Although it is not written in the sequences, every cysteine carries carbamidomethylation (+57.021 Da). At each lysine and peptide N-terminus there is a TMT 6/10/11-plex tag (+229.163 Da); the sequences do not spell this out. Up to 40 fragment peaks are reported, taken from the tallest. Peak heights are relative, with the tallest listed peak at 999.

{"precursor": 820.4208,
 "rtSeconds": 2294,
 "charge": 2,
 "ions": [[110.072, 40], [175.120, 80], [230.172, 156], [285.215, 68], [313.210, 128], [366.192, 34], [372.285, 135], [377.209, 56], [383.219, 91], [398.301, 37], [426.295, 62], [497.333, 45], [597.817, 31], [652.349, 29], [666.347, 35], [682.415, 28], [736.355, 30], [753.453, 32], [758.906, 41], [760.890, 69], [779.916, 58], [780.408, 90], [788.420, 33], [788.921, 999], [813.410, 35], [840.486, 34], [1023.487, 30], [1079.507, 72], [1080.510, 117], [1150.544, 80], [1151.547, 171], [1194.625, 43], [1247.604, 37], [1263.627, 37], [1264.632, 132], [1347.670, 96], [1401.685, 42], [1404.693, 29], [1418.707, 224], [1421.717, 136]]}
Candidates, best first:
1) M(+15.99)IAGGAASHSEHAR (confidence 90%)
Mods: oxidation on M1
Theoretical neutral mass: 1638.8099 Da
Mass error: +10.4 ppm
Intensity explained: 24%
Cleavages seen: 6 of 13
Taxon: Desulfitobacterium hafniense
Measured neutral mass: 1638.827 Da
Residues whose order the peaks leave open: G4-S8, H9-E11, H12-A13
Marked peaks: 175.120 -> y1; 383.219 -> y3; 736.355 -> y6; 1079.507 -> y11; 1150.544 -> y12; 1263.627 -> y13; 377.209 -> b1; 366.192 -> y3-NH3; 426.295 -> b2-CH4SO; 497.333 -> b3-CH4SO; 682.415 -> b6-CH4SO; 753.453 -> b7-CH4SO; 840.486 -> b8-CH4SO; 788.420 -> precursor-CH4SO 2+; 110.072 -> H immonium; 230.172 -> cleaved tag

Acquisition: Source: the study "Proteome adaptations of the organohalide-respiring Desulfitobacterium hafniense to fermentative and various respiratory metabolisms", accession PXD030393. Organism(s): Desulfitobacterium hafniense DCB-2. Recorded for this sample: strain: DCB-2; material: cells; extract: OFF-Gel peptide fraction; fraction: 10. Digestion of the proteins employed trypsin. Acquisition: HCD on Orbitrap Fusion Lumos.